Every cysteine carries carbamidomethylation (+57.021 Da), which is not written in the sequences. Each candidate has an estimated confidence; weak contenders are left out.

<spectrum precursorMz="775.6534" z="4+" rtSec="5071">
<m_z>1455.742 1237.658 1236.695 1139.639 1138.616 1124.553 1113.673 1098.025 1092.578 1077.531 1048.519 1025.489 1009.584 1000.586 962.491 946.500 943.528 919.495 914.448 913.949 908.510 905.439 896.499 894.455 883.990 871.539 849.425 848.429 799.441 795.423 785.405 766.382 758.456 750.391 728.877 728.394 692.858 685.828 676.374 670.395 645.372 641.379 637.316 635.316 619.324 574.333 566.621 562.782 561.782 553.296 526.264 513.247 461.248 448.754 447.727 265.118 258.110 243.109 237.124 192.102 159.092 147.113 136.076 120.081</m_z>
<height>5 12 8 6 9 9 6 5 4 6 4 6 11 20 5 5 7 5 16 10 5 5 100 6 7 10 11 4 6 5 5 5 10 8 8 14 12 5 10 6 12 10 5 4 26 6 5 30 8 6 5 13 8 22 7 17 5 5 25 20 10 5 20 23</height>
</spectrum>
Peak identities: 120.081 (imm. F), 136.076 (imm. Y), 147.113 (y(1)), 237.124 (a(2)), 265.118 (b(2)), 448.754 (y(8)^2+), 641.379 (y(5)), 685.828 (b(13)-18^2+), 799.441 (y(7)), 896.499 (y(8)), 1009.584 (y(9)), 1138.616 (y(10))
Assignment: YTPPGAGHYTIMVLFANQEIPASPFHIK
Match confidence: 0.90
Chemical formula: C146H215N35O38S | Calculated mass: 3098.5688 Da | Error: +5.1 ppm | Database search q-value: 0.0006 | Source protein: Filamin-C (Flnc, Q8VHX6) | Location: 834-861 | Species: Mus musculus | Precursor neutral mass: 3098.584 Da | Residues whose order the peaks leave open: Y1-T2, P3-Q18, A22-S23, P24-I27

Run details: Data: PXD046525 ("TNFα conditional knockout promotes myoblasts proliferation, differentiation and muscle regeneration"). The sample under study is from Mus musculus. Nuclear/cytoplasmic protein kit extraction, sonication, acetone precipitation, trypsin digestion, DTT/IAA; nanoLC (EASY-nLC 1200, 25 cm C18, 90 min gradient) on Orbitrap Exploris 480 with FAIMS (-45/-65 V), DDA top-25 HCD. Experimental condition: material: primary myoblasts; genotype: floxed control (Tnf flox); time: 2 days differentiation; extract: cytoplasmic protein fraction. Digestion was done with trypsin. Acquired on Orbitrap Exploris 480 with HCD.